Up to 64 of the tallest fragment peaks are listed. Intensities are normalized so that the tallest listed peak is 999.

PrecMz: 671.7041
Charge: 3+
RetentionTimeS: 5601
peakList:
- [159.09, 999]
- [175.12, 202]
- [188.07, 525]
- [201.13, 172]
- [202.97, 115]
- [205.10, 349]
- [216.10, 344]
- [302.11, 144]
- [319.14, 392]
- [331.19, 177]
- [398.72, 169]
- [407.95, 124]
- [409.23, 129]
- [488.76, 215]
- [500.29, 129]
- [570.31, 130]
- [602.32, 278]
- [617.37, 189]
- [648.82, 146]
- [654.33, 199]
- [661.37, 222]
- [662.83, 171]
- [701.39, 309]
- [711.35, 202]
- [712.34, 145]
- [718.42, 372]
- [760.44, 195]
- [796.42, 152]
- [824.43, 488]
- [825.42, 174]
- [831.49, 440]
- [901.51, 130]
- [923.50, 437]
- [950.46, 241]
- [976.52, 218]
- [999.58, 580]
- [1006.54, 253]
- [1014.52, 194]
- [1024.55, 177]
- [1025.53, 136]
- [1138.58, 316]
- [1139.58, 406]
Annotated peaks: 175.12 y1 | 500.29 y9++ | 602.32 b6 | 617.37 y5 | 701.39 b7 | 718.42 y6 | 831.49 y7 | 999.58 y9 | 1014.52 b10
Proposed peptide: KDISSAVQANPALTELSLR
Probability: 90%
Not ruled out: n/a
Modified residues: none | Chemical formula: C86H149N25O30 | Calculated monoisotopic mass: 2012.0902 Da | Share of listed intensity explained: 24% | Protein: Ribonuclease inhibitor (Rnh1, Q91VI7) | Residues: 41-59 | Protein's organism: Mus musculus | Precursor neutral mass: 2012.090 Da | Stretches of unproven order: K1-A6, Q8-N10, P11-A12, E15-L18

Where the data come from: The sample was prepared from Mus musculus. The peptides come from proteins digested with trypsin. Run on Orbitrap Exploris 480, fragmented with HCD.